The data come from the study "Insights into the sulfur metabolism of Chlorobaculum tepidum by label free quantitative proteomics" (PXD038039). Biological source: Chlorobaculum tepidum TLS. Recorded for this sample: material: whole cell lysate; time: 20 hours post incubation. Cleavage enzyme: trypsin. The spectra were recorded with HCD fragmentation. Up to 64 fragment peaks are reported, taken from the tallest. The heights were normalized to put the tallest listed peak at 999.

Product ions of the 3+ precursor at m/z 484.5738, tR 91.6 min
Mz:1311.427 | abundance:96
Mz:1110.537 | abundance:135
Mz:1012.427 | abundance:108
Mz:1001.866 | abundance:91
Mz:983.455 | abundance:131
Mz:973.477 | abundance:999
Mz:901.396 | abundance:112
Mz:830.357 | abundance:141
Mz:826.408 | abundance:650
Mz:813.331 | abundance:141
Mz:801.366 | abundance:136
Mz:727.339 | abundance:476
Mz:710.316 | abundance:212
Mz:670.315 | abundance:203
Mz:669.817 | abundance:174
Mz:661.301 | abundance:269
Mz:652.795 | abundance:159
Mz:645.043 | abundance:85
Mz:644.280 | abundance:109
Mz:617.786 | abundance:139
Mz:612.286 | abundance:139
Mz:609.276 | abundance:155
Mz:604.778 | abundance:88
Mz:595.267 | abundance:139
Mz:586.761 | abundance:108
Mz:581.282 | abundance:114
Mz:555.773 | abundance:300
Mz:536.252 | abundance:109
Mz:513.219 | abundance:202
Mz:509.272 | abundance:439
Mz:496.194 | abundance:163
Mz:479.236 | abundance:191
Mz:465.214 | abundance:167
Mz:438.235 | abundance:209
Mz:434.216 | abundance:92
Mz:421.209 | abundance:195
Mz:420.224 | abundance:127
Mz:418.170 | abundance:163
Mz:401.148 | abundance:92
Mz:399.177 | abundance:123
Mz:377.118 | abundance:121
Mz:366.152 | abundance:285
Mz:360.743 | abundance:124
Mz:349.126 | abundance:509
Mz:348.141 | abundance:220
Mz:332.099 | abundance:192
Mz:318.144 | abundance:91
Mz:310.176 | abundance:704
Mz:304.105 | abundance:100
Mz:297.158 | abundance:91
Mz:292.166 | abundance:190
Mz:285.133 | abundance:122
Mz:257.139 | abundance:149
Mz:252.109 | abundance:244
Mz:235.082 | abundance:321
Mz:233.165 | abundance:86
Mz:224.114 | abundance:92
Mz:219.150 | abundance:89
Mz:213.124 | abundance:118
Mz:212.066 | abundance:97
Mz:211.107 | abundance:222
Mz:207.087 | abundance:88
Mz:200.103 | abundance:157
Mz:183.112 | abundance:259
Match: LNNHFVW[+31.9898]AQYK
ID confidence: 90%
Mods: dioxidation on W7
Theoretical neutral mass: 1450.6993 Da
Intensity explained: 62%
Cleavages seen: 8 of 10
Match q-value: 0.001
Protein's organism: Chlorobaculum tepidum
Observed mass: 1450.700 Da
Ion assignments: internal AQ = 200.103; b2-NH3 = 211.107; internal NH-CO = 224.114; internal NH = 252.109; internal HF-CO = 257.139; internal HF = 285.133; y2-H2O = 292.166; y2 = 310.176; internal VW[+31.9898] = 318.144; internal NNH = 366.152; internal NHF = 399.177; internal W[+31.9898]AQ = 418.170; y3-H2O = 420.224; y3-NH3 = 421.209; y3 = 438.235; internal FVW[+31.9898] = 465.214; b4 = 479.236; y4 = 509.272; internal NNHF = 513.219; internal FVW[+31.9898]A = 536.252; y8^2 = 555.773; b5-NH3 = 609.276; y10-NH3^2 = 661.301; y10^2 = 669.817; y10^2 isotope = 670.315; y5-NH3 = 710.316; y5 = 727.339; y6 = 826.408; y7 = 973.477; y8 = 1110.537